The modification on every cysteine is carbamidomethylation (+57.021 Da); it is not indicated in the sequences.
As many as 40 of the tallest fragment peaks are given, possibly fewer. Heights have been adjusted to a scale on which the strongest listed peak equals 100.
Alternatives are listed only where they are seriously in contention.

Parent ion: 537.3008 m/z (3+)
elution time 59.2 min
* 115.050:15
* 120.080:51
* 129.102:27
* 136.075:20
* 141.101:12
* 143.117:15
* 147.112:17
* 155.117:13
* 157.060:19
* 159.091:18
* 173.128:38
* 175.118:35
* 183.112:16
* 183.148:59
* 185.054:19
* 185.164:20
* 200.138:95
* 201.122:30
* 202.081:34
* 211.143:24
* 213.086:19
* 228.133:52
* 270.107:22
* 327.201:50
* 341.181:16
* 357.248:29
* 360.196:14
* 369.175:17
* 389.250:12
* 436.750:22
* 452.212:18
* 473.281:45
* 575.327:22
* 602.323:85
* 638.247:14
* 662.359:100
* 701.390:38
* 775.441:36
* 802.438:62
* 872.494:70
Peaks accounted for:
- y1 +R, 175.118
- y3 +NA, 360.196
- y4 +I, 473.281
- y5 +E, 602.323
- y6 +V, 701.390
- y7 +T, 802.438
- b2 +NI, 228.133
- b3 +V, 327.201
- a2, 200.138
- int PDG, 270.107
- int PDGV, 369.175
Match: NIVIPDGVTVEINAR
Match confidence: 0.99
Modified residues: none
Chemical formula: C70H120N20O23
Calculated mass: 1608.8835 Da
Mass error: -1.8 ppm
Share of listed intensity explained: 39%
Bonds covered: 8 of 14
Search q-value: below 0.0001
Organism: Phaeodactylum tricornutum

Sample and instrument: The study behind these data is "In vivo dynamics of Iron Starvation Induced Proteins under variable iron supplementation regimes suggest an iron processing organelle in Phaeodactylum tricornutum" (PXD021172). Species sampled: Phaeodactylum tricornutum. Cells grown in Mf medium, then 3 days iron-deficient ± 1 µM Ga(III)-DFCH; sonication with digitonin, acetone precipitation, trypsin digestion, ZipTip desalting; nanoLC C18 50 cm, 2 h gradient, Q Exactive Plus, HCD Top20 DDA. Experimental condition: material: cells. Proteins were digested with trypsin. Recorded on Q Exactive Plus.